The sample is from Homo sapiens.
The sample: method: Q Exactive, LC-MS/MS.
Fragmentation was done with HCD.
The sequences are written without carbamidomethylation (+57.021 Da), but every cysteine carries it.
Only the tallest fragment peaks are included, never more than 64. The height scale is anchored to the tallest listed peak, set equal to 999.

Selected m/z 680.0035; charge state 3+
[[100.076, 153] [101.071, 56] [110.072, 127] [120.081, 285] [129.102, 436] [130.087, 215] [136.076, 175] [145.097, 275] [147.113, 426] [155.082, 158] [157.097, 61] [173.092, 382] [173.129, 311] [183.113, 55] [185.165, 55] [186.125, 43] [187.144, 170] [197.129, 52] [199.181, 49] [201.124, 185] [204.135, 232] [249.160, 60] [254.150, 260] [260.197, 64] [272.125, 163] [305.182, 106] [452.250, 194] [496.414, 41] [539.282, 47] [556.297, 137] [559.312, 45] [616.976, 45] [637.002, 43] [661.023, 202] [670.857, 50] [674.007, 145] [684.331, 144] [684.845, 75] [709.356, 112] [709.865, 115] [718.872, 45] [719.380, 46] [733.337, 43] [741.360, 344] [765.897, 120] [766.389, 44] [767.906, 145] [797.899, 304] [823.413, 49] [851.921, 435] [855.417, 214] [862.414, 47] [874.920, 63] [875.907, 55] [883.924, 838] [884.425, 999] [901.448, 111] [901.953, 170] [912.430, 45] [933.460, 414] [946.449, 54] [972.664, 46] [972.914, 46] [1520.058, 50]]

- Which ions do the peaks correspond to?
  y1 +K	147.113
y2 +G	204.135
y3 +T	305.182
y4 +F	452.250
y8	884.425
y12²⁺	684.331
y13²⁺ +N	741.360
y14²⁺ +I	797.899
y15²⁺ +D	855.417
y16²⁺ +G	883.924
y17²⁺ +V	933.460
b2 +AT	173.092
b18²⁺	946.449
y1-H2O	129.102
y1-NH3	130.087
y2-H2O	186.125
y13-CH4SO²⁺	709.356
y14-CH4SO²⁺	765.897
y15-CH4SO²⁺	823.413
y16-CH4SO²⁺	851.921
y16-H2O²⁺	874.920
b2-H2O	155.082
b3-H2O	254.150
b6-H2O	539.282
a2	145.097
precursor-H2O³⁺	674.007
internal VG	157.097
internal TV-CO	173.129
internal TV-H2O	183.113
internal TV	201.124
internal VGD	272.125
imm(F)	120.081

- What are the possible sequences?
  ATVGDINTERPGM(ox)LDFTGK (firm)

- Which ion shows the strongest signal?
  Peak m/z 884.425 -> y8: the last 8 residues (GMLDFTGK), charge 1+.

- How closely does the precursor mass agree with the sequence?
  The error is +2.4 ppm relative to the theoretical m/z of 680.0018.

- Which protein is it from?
  Acyl-CoA-binding protein (DBI, P07108), residues 35 to 53.

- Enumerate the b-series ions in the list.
  b2 and b18.